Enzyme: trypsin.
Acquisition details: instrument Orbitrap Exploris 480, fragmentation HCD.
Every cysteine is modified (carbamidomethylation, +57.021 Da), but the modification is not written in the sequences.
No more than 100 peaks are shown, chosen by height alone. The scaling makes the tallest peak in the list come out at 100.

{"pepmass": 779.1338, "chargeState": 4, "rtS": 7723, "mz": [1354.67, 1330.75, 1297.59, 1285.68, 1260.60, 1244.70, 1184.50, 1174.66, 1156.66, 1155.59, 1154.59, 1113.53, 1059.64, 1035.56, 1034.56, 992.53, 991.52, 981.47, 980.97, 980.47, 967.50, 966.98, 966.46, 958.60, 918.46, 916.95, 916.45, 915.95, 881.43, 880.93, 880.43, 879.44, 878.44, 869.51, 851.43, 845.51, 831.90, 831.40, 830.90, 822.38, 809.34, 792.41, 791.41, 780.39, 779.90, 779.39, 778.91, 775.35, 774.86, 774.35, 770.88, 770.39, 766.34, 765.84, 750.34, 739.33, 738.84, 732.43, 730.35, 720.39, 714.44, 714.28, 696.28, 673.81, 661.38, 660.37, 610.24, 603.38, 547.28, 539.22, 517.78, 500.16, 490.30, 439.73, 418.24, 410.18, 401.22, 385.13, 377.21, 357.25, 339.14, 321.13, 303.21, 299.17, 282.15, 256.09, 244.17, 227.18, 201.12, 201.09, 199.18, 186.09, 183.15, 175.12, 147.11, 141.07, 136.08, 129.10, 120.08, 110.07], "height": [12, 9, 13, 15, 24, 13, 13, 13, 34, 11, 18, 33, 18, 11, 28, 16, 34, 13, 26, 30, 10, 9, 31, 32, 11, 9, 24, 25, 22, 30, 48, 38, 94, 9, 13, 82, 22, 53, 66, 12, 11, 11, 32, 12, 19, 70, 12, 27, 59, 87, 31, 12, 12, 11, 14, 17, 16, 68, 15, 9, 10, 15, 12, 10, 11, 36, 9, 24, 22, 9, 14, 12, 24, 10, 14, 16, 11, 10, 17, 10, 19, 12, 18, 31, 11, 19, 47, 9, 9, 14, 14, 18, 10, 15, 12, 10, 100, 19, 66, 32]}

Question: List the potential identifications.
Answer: SNHAEAAQCLVHSAALVAEYLSMLEDRK
Confidence: 0.99
Alternatives: none

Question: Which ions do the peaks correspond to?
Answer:
ion	m/z
H immonium	110.07
y1-H2O	129.10
Y immonium	136.08
y1	147.11
internal AE	201.09
internal LS	201.12
y2	303.21
b3-H2O	321.13
b3	339.14
b4	410.18
y3	418.24
y7++	439.73
b5	539.22
y4	547.28
y5	660.37
y5 isotope	661.38
b14++	738.84
b14++ isotope	739.33
b15-NH3++	765.84
b15-NH3++ isotope	766.34
b15++	774.35
b15++ isotope	774.86
b15++ 2nd isotope	775.35
y6	791.41
y6 isotope	792.41
b16-NH3++	822.38
b16++	830.90
b16++ isotope	831.40
b16++ 2nd isotope	831.90
y7	878.44
y7 isotope	879.44
b17++	880.43
b17++ isotope	880.93
b17++ 2nd isotope	881.43
b18++	915.95
b18++ isotope	916.45
b18++ 2nd isotope	916.95
y17++	966.98
b19++	980.47
b19++ isotope	980.97
b19++ 2nd isotope	981.47
y8	991.52
y8 isotope	992.53
y9	1154.59
y9 isotope	1155.59
y11	1354.67